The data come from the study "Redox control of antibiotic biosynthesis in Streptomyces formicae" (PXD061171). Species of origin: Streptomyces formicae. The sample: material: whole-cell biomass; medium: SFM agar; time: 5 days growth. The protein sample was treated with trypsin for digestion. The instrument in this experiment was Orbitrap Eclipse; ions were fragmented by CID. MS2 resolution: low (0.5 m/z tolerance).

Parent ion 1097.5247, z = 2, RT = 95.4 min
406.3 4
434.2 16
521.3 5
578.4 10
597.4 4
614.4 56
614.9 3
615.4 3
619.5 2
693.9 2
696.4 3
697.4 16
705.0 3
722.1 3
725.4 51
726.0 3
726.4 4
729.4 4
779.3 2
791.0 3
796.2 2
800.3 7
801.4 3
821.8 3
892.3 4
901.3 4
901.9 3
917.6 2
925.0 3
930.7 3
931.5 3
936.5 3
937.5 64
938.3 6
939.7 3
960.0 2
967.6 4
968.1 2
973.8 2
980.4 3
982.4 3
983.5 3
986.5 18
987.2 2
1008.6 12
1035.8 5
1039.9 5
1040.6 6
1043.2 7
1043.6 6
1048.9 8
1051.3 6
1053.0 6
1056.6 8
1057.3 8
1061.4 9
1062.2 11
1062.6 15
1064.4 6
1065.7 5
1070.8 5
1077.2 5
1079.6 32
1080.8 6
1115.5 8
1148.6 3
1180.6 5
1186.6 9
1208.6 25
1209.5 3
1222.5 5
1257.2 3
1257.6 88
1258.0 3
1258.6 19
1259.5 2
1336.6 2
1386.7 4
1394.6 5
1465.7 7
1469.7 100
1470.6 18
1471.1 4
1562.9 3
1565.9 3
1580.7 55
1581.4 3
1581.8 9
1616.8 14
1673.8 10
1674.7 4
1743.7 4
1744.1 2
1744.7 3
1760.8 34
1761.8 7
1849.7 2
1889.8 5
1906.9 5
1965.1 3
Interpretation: [TMTpro]-ESGFPDAAEWADYYLR
Conf.: firm, 99%
Modified residues: a TMTpro tag on the N-terminus
Monoisotopic mass: 2193.0339 Da
Error: +0.4 ppm
Matched intensity: 72%
Cleavages seen: 12 of 15
Neutral mass: 2193.035 Da
Order taken from the database: P5-D6, L15-R16
Explained peaks:
y12: 1469.7
y10: 1257.6
b6: 937.5
y4: 614.4
b12: 1580.7
b4: 725.4
y15: 1760.8
b8: 1079.6
b9: 1208.6
y7: 986.5
y12 iso1: 1470.6
b1: 434.2
a4: 697.4
b8-NH3: 1062.6
y13: 1616.8
b7: 1008.6
y14: 1673.8
b3: 578.4
y9: 1186.6
b8-H2O: 1061.4
y8: 1115.5
y15 iso1: 1761.8
b11: 1465.7
b6 iso1: 938.3
b10: 1394.6
b2: 521.3
a9: 1180.6
b14: 1906.9
y14 iso1: 1674.7
a1: 406.3
y4-NH3: 597.4
y5: 729.4
b9 iso1: 1209.5